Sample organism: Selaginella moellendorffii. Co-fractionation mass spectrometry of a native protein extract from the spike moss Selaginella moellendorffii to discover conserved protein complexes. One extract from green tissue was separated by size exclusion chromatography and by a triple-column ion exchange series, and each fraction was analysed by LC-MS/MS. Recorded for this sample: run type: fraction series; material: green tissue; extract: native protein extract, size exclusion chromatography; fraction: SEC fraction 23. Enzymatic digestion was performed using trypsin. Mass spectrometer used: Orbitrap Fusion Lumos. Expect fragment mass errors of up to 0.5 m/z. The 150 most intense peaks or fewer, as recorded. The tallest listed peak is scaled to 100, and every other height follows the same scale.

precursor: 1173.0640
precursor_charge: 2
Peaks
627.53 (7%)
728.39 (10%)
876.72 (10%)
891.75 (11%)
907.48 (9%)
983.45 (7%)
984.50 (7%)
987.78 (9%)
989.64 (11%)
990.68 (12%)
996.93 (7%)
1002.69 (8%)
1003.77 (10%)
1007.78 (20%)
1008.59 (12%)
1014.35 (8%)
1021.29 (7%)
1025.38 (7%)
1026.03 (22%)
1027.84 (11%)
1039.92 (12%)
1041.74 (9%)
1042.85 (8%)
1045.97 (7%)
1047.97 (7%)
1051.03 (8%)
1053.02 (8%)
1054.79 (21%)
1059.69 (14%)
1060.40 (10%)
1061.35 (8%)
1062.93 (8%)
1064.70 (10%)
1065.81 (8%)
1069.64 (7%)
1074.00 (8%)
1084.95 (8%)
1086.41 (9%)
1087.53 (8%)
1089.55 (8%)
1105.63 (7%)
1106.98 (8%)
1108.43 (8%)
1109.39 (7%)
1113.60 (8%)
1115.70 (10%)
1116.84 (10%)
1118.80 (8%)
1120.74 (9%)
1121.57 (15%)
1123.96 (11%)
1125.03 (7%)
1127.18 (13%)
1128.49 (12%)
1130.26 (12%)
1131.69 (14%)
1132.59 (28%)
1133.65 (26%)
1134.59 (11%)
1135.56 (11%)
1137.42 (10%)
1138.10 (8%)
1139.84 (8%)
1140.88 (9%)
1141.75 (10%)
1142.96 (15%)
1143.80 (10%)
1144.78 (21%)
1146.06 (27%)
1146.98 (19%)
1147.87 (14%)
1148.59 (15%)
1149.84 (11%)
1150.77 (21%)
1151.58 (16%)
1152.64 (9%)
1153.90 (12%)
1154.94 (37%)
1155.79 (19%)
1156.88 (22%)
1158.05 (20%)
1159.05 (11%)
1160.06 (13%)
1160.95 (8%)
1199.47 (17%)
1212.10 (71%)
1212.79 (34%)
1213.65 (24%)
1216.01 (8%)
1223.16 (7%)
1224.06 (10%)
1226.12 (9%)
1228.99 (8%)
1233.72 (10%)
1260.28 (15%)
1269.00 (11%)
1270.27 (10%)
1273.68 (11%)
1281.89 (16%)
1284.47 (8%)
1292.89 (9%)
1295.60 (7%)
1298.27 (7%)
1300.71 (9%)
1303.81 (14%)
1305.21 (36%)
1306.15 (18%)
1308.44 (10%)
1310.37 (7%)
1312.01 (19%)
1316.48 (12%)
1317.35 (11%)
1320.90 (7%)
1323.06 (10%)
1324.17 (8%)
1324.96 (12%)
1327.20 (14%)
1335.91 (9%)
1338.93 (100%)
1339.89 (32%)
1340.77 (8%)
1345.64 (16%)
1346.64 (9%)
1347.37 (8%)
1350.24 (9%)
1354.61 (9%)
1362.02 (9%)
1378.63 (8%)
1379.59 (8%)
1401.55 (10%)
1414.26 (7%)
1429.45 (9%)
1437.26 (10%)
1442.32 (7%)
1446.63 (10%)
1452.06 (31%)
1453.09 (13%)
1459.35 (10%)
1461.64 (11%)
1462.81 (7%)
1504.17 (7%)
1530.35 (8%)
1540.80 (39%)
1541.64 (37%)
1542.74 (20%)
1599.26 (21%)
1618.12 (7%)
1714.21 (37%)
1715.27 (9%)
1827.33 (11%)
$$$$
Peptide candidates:
#1 NLM(+15.99)GSIDFLGLNYYTSMYVK | high, 99%
Modifications: oxidation on M3; Chemical formula: C107H161N23O32S2; Calculated mass: 2344.1119 Da; Mass error: +0.6 ppm; Bond coverage: 8 of 19; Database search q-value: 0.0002; Taxon: Selaginella moellendorffii; Measured neutral mass: 2344.113 Da; Order not fixed by the main ion series: N1-I6, D7-F8, L11-N12, S16-K20
Assigned peaks:
- 1338.93: y11
- 1714.21: y14
- 1339.89: y11 13C
- 1452.06: y12
- 1054.79: y8
- 1150.77: y9-H2O
- 1007.78: b9
- 1281.89: y10
- 1151.58: y9-H2O 13C
- 1453.09: y12 13C
- 1008.59: b9 13C
- 990.68: b9-NH3
- 891.75: y7
- 1064.70: b10
- 876.72: b8-H2O
- 1715.27: y14 13C
- 1065.81: b10 13C
- 1320.90: y11-H2O
- 627.53: y5
- 1618.12: b14